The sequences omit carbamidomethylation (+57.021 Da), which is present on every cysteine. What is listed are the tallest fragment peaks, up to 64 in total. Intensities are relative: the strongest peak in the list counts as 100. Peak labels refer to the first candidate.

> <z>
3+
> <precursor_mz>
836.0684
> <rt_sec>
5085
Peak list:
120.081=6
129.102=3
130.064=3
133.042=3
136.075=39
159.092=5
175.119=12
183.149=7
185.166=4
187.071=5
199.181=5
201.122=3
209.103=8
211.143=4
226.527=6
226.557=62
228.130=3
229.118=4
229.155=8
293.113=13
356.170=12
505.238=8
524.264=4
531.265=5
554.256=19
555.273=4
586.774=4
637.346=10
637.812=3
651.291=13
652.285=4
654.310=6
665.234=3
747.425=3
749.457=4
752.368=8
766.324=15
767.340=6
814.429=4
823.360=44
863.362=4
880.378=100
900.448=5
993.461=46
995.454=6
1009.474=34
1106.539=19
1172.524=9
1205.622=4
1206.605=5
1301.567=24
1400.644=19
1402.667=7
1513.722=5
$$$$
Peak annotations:
  175.119 y1
  554.256 y4
  766.324 y6
  823.360 y7
  880.378 y8
  993.461 y9
  1106.539 y10
  1205.622 y11
  209.103 b2
  356.170 b3
  524.264 b5
  637.346 b6
  752.368 b7
  1009.474 b10
  505.238 b10²⁺
  1172.524 b11
  586.774 b11²⁺
  1301.567 b12
  651.291 b12²⁺
  1400.644 b13
  1513.722 b14
  863.362 y8-NH3
  187.071 int. DA
  201.122 int. ID-CO
  229.118 int. ID
  293.113 int. EY
  120.081 F immonium
  136.075 Y immonium
Candidate: AHFPAIDAGEYEVIIGGPDSYER
Probability: 99%
Mods: none; Elemental formula: C113H164N28O37; Calculated monoisotopic mass: 2505.1812 Da; Precursor mass error: +0.9 ppm; Share of listed intensity explained: 73%; Cleavages seen: 15 of 22; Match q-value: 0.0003; Protein match: Peptidase S8 (CBS1_04240, A0ABX5QRB4); Location: 512-534; Protein's organism: Fervidobacterium changbaicum; Observed mass: 2505.183 Da; Termini: one end was not made by the enzyme; Order taken from the database: A1-H2, P4-A5, A8-E10, P18-D19, S20-E22

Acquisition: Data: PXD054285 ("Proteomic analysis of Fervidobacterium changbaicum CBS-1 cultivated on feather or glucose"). organism=Fervidobacterium changbaicum. The sample: strain: CBS-1; genome: CP026721. Proteolysis was carried out with trypsin. MS instrument: Orbitrap Exploris 480.